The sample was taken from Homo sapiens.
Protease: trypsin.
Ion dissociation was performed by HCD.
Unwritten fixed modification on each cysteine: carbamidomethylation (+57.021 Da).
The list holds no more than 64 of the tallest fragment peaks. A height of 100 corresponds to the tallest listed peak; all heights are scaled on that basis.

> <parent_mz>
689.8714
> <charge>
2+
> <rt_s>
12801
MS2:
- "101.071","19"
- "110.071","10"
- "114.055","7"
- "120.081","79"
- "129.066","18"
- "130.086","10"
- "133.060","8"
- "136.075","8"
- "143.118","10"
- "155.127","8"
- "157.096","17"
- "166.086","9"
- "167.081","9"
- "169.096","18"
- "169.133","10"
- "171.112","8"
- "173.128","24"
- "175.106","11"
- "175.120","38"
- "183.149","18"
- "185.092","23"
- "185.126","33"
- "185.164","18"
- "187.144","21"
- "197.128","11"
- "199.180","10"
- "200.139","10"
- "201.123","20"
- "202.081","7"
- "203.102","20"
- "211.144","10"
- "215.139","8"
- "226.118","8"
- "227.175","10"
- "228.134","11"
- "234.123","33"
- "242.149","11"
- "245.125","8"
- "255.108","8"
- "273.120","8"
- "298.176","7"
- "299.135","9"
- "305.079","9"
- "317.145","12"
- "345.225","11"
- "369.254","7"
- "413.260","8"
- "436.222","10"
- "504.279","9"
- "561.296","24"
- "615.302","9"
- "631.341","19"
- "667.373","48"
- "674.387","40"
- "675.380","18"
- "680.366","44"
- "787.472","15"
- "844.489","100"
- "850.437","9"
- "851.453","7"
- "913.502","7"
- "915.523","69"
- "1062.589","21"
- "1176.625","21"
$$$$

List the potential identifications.
* TTNFAGILSQ(deam)GLR (very high)

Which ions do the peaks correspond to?
175.120 = y1, 345.225 = y3, 561.296 = y5, 674.387 = y6, 787.472 = y7, 844.489 = y8, 915.523 = y9, 1062.589 = y10, 1176.625 = y11, 203.102 = b2, 317.145 = b3, 185.092 = b2-H2O, 299.135 = b3-H2O, 175.106 = a2, 101.071 = int(AG-CO), 129.066 = int(AG), 143.118 = int(GI-CO), 171.112 = int(GI), 173.128 = int(LS-CO), 199.180 = int(IL-CO), 201.123 = int(LS), 227.175 = int(IL), 242.149 = int(AGI), 120.081 = imm(F)

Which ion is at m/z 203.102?
The peak at m/z 203.102 belongs to b2, i.e. the first 2 residues (TT), charge 1+.

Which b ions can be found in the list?
b2 and b3.